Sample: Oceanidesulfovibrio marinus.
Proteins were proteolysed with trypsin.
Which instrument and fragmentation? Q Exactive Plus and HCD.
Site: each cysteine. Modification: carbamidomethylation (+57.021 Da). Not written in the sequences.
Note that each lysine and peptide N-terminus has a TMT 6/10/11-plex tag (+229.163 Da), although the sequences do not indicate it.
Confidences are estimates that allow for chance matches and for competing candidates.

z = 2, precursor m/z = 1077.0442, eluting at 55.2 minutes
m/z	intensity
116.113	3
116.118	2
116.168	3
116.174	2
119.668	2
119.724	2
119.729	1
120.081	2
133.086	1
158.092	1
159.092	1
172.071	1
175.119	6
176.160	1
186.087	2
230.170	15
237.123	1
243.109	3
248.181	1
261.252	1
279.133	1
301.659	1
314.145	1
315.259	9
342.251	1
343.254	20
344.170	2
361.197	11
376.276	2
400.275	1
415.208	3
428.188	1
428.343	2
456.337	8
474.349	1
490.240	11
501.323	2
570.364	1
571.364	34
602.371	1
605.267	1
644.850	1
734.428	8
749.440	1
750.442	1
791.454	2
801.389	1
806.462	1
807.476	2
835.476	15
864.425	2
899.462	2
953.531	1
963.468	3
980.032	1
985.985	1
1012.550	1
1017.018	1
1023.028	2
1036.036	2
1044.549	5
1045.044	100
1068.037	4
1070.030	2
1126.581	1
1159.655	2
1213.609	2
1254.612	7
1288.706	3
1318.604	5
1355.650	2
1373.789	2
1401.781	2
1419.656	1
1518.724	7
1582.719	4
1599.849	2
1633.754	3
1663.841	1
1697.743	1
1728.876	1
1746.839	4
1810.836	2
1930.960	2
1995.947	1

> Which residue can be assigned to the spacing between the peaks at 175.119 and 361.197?
Gap: 186.078 | Match: tryptophan (W) | Residue mass: 186.079

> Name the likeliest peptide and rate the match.
  ILDYTPINEIM[+15.9949]DEWR [0.99]

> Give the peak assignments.
  158.092 y1-17
  159.092 immonium W
  175.119 y1
  230.170 whole tag
  315.259 a1
  343.254 b1
  344.170 y2-17
  361.197 y2
  428.343 a2
  456.337 b2
  490.240 y3
  571.364 b3
  605.267 y4
  734.428 b4
  801.389 y6-64
  807.476 a5
  835.476 b5
  1045.044 precursor-64^2+
  1068.037 precursor-18^2+
  1159.655 b8
  1254.612 y10-64
  1288.706 b9
  1318.604 y10
  1355.650 y11-64
  1373.789 a10
  1401.781 b10
  1419.656 y11
  1518.724 y12-64
  1582.719 y12
  1599.849 b12-64
  1633.754 y13-64
  1663.841 b12
  1697.743 y13
  1728.876 b13-64
  1746.839 y14-64
  1810.836 y14

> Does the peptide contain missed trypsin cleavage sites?
Missed cleavages: none.

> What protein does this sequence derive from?
HD family phosphohydrolase (DQK91_03820, A0A6P1ZL16), residues 186 to 200.

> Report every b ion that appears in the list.
b1, b2, b3, b4, b5, b8, b9, b10 and b12.